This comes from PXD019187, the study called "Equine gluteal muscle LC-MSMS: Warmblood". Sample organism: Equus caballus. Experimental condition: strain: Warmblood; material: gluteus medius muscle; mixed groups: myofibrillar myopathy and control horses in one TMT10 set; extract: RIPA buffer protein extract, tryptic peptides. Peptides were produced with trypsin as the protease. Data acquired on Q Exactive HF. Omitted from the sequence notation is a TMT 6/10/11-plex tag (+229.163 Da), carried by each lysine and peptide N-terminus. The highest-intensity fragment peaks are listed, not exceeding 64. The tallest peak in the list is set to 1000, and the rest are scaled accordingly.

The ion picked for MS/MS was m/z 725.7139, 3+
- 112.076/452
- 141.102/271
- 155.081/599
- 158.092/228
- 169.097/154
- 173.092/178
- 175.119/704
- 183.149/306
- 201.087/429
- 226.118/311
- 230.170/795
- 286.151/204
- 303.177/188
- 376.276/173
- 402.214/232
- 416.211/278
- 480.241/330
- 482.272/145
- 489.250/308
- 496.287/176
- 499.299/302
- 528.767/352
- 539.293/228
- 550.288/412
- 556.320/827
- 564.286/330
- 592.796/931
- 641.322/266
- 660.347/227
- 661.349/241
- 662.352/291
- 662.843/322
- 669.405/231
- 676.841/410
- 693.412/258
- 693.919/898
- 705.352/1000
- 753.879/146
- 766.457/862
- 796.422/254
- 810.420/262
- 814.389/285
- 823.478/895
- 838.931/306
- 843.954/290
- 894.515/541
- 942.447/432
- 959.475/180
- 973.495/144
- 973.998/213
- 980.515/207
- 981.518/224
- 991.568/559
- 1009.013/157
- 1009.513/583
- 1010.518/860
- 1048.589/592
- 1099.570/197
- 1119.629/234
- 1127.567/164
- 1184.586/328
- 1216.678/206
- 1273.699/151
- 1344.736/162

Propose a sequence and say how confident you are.
SGDRGEAGPAGPAGPIGPVGAR
Estimated confidence: 99%

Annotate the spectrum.
141.102 internal-PA-CO
155.081 internal-GP
158.092 y1-NH3
169.097 internal-PA
173.092 internal-EA-CO
175.119 y1
201.087 internal-EA
226.118 internal-AGP
230.170 cleaved tag
286.151 y3-NH3
303.177 y3
416.211 b6++
480.241 b8++
482.272 y5-NH3
489.250 b3
496.287 y11++
499.299 y5
528.767 b9++
539.293 y6-NH3
556.320 y6
564.286 b10++
592.796 b11++
641.322 b12++
669.405 y7
676.841 b13++
705.352 b14++
753.879 b15++
766.457 y8
810.420 b16++
814.389 b6-NH3
823.478 y9
838.931 b17++
843.954 y19++
894.515 y10
942.447 b8-NH3
959.475 b8
991.568 y11
1048.589 y12
1099.570 a10
1119.629 y13
1127.567 b10
1184.586 b11
1216.678 y14
1273.699 y15
1344.736 y16

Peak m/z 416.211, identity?
m/z 416.211 = b6++; the first 6 residues (SGDRGE), charge 2+.

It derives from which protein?
Collagen type I alpha 1 chain (COL1A1, A0A9L0RB71), residues 1054 to 1075.